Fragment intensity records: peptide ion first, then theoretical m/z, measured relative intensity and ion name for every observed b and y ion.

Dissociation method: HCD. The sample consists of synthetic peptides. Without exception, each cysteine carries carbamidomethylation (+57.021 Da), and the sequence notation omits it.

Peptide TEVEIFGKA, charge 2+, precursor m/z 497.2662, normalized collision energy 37
(211.62) 4 "y4++"
(218.15) 231 "y2"
(231.10) 999 "b2"
(268.17) 7 "y5++"
(275.17) 402 "y3"
(330.17) 90 "b3"
(422.24) 474 "y4"
(459.21) 53 "b4"
(535.32) 186 "y5"
(572.29) 5 "b5"
(664.37) 145 "y6"
(763.43) 167 "y7"
(892.48) 19 "y8"

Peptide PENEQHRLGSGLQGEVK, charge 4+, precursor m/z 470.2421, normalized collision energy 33
(147.11) 286 "y1"
(216.63) 7 "y4++"
(227.10) 119 "b2"
(246.18) 337 "y2"
(280.66) 20 "y5++"
(297.81) 9 "b7+++"
(335.50) 5 "b8+++"
(337.20) 12 "y6++"
(341.15) 60 "b3"
(354.51) 18 "b9+++"
(375.22) 21 "y3"
(383.52) 34 "b10+++"
(402.53) 104 "b11+++"
(427.57) 6 "y12+++"
(432.25) 484 "y4"
(446.21) 96 "b7++"
(482.91) 8 "b13+++"
(501.91) 7 "b14+++"
(502.75) 33 "b8++"
(531.26) 87 "b9++"
(551.29) 20 "y15+++"
(560.30) 243 "y5"
(572.33) 9 "y11++"
(574.78) 118 "b10++"
(598.25) 19 "b5"
(603.29) 999 "b11++"
(640.86) 33 "y12++"
(659.83) 186 "b12++"
(673.39) 10 "y6"
(723.86) 16 "b13++"
(735.31) 15 "b6"
(752.37) 24 "b14++"
(816.89) 8 "b15++"
(891.41) 17 "b7"
(1205.57) 16 "b11"

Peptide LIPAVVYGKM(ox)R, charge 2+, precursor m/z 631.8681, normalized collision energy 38
(175.12) 340 "y1"
(227.18) 225 "b2"
(322.15) 61 "y2"
(324.23) 27 "b3"
(335.67) 162 "y5++"
(385.20) 161 "y6++"
(395.27) 17 "b4"
(434.74) 265 "y7++"
(450.25) 63 "y3"
(470.26) 212 "y8++"
(494.33) 12 "b5"
(507.27) 559 "y4"
(518.78) 773 "y9++"
(575.33) 23 "y10++"
(670.33) 999 "y5"
(769.40) 786 "y6"
(868.47) 444 "y7"
(939.51) 302 "y8"
(1036.56) 337 "y9"

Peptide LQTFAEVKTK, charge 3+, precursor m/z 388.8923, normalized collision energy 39
(147.11) 928 "y1"
(242.15) 354 "b2"
(248.16) 999 "y2"
(376.26) 727 "y3"
(411.74) 146 "y7++"
(475.32) 745 "y4"
(604.37) 529 "y5"
(675.40) 894 "y6"
(822.47) 161 "y7"

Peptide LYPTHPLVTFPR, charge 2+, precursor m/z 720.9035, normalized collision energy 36
(175.12) 27 "y1"
(272.17) 35 "y2"
(277.15) 32 "b2"
(415.25) 49 "y7++"
(419.24) 23 "y3"
(483.78) 82 "y8++"
(520.29) 53 "y4"
(534.30) 12 "y9++"
(582.83) 57 "y10++"
(585.32) 3 "b10++"
(612.31) 12 "b5"
(619.36) 76 "y5"
(664.36) 16 "y11++"
(732.44) 77 "y6"
(829.49) 999 "y7"
(966.55) 87 "y8"
(1067.60) 63 "y9"
(1164.65) 187 "y10"

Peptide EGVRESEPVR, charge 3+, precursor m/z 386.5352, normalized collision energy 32
(175.12) 339 "y1"
(186.12) 236 "y3++"
(187.07) 3 "b2"
(274.19) 185 "y2"
(286.15) 41 "b5++"
(371.24) 999 "y3"
(436.73) 44 "y7++"
(442.24) 14 "b4"
(486.27) 42 "y8++"
(500.28) 50 "y4"
(514.78) 121 "y9++"
(571.28) 9 "b5"
(587.31) 34 "y5"
(658.32) 30 "b6"
(716.36) 14 "y6"
(787.36) 9 "b7"

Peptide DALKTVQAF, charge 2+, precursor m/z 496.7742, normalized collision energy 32
(166.09) 999 "y1"
(187.07) 212 "b2"
(237.12) 310 "y2"
(300.16) 80 "b3"
(314.69) 9 "b6++"
(365.18) 27 "y3"
(378.72) 11 "b7++"
(428.25) 51 "b4"
(439.26) 9 "y8++"
(529.30) 121 "b5"
(628.37) 170 "b6"
(693.39) 102 "y6"
(756.43) 135 "b7"
(806.48) 62 "y7"
(827.46) 61 "b8"